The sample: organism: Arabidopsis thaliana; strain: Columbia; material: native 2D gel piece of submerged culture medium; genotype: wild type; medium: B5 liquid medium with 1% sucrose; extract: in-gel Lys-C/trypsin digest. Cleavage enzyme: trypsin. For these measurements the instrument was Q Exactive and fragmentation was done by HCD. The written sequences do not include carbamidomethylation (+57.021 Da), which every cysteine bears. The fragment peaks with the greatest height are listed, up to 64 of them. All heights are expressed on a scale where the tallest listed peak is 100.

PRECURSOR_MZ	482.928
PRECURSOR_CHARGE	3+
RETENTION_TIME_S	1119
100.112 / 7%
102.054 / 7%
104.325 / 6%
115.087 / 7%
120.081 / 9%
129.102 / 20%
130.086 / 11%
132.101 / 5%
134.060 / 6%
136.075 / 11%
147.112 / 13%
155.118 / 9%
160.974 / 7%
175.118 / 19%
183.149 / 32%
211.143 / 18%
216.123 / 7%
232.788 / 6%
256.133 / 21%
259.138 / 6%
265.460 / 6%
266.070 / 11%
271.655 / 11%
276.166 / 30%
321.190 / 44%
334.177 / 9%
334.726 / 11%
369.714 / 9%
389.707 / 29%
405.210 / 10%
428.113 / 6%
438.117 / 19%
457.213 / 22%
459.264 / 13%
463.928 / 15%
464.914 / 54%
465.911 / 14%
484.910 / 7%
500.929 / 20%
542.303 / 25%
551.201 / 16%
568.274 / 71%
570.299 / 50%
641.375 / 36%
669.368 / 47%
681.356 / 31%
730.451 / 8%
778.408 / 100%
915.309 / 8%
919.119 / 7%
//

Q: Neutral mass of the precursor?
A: Evaluating 3 × (m/z − 1.00728) gives 1445.762 Da.

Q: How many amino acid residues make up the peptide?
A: Peptide length = 13 residues.

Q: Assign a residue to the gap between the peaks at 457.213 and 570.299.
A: The residue mass of leucine or isoleucine (L/I) is 113.084, which matches the gap of 113.086.

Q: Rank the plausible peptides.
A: GAGRDIVPLYETR - 99%

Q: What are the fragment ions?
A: 102.054 [Imm-E]; 136.075 [Imm-Y]; 175.118 [y1]; 183.149 [internal PL-CO]; 211.143 [internal PL]; 259.138 [y2-NH3]; 276.166 [y2]; 389.707 [y6^2]; 405.210 [y3]; 457.213 [b5]; 542.303 [a6]; 568.274 [y4]; 570.299 [b6]; 641.375 [a7]; 669.368 [b7]; 681.356 [y5]; 778.408 [y6]

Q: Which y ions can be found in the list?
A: y1, y2, y3, y4, y5 and y6.